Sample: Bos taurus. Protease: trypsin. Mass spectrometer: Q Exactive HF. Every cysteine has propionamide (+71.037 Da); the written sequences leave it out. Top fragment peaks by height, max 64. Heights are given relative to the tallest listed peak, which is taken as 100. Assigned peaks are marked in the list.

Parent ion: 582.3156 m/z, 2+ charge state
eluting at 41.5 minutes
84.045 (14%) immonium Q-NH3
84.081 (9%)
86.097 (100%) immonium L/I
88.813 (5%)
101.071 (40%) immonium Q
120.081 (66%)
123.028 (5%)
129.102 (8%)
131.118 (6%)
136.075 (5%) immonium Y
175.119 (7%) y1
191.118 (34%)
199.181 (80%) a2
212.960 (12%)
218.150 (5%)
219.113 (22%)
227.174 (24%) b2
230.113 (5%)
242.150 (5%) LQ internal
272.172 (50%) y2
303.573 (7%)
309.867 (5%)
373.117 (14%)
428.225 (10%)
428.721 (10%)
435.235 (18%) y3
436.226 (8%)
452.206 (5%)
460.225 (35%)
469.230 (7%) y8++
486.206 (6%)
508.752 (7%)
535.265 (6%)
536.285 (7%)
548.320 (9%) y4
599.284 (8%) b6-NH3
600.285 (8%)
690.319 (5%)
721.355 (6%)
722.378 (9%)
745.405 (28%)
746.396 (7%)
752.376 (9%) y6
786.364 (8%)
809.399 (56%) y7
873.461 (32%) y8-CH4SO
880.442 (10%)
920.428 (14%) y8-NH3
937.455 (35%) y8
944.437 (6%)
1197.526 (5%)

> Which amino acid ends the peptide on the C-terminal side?
Residue: arginine (R).

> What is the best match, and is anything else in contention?
LLQGGM(+15.99)LYPR
How sure: very high, 99%